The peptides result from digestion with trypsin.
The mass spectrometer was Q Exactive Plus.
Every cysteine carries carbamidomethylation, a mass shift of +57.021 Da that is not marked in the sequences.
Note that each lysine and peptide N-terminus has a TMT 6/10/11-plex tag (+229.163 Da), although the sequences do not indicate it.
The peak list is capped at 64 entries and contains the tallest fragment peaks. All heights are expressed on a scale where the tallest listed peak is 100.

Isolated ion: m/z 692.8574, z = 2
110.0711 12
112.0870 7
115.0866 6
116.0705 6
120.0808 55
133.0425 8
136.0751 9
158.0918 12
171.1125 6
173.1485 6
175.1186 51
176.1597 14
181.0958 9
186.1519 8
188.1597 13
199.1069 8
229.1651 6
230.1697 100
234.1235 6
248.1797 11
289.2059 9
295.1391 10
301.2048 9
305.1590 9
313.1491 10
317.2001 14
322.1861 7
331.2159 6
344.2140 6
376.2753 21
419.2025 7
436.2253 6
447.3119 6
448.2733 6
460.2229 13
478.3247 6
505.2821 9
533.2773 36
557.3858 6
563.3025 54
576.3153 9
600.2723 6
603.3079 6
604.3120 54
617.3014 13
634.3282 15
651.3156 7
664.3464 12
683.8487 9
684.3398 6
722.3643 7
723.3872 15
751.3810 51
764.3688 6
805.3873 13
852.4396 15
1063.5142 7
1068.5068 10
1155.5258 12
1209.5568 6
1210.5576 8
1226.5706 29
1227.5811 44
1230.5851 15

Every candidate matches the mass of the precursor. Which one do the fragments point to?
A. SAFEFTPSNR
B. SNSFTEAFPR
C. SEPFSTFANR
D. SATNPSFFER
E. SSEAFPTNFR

E. Counting the matched b and y ions gives 4 for A, 3 for B, 3 for C, 3 for D and 11 for E.

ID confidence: 99%
Peak assignments: immonium R-NH3 = 112.09, immonium F = 120.08, y1-NH3 = 158.09, internal PT-CO = 171.11, y1 = 175.12, internal PT-H2O = 181.10, internal PT = 199.11, tag ion = 230.17, a1 = 289.21, internal PTN-H2O = 295.14, y2-NH3 = 305.16, internal PTN = 313.15, b1 = 317.20, y2 = 322.19, y3-NH3 = 419.20, y3 = 436.23, a3 = 505.28, b3 = 533.28, a4 = 576.32, b4 = 604.31, y5-NH3 = 617.30, y5 = 634.33, parent-H2O^2 = 683.85, parent-NH3^2 = 684.34, a5 = 723.39, b5 = 751.38, y6-NH3 = 764.37, y7 = 852.44, b8 = 1063.51, y9 = 1068.51